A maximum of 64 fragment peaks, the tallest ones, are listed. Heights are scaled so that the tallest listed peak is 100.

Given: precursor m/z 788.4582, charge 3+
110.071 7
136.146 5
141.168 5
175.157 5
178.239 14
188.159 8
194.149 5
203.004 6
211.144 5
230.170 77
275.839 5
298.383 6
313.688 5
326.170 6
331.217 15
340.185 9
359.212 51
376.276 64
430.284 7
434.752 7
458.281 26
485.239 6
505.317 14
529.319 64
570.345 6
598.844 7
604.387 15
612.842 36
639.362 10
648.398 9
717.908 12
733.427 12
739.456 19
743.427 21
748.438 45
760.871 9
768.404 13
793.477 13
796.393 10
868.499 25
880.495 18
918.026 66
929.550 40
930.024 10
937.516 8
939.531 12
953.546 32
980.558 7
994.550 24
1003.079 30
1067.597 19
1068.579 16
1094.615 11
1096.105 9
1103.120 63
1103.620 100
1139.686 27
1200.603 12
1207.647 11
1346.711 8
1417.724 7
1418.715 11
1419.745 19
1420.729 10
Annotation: 211.144 -> PL internal | 230.170 -> tag ion | 326.170 -> PVE internal | 331.217 -> a1+ | 340.185 -> PLE internal | 359.212 -> b1+ | 376.276 -> y1+ | 430.284 -> a2+ | 458.281 -> b2+ | 505.317 -> y2+ | 529.319 -> b3+ | 570.345 -> y8++ | 604.387 -> y3+ | 612.842 -> b9++ | 648.398 -> y9++ | 717.908 -> b11++ | 733.427 -> y4+ | 739.456 -> b5+ | 748.438 -> y11++ | 868.499 -> b6+ | 880.495 -> b14++ | 918.026 -> y14++ | 929.550 -> y6+ | 930.024 -> b15++ | 939.531 -> b7+ | 953.546 -> y15++ | 994.550 -> b16++ | 1003.079 -> y16++ | 1068.579 -> b8+ | 1139.686 -> y8+ | 1207.647 -> b9-NH3+
Rank 1: [TMT6plex]-EVAPLEAERPLPVEVEK[TMT6plex]
Probability: 0.99
Competing matches: none found
Chemical formula: C101[13C]8H181N23[15N]2O32
Precursor error: +0.6 ppm
Matched intensity: 64%
Backbone bonds with an ion: 13 of 16
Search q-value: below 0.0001
Protein's organism: Felis catus
Neutral mass: 2362.353 Da
Order not shown by the fragments: P4-L5, P10-L11, P12-V13

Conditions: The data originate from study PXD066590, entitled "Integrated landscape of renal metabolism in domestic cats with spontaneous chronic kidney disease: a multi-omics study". Sample: Felis catus. Protease: trypsin. Acquisition instrument: Orbitrap Fusion Lumos.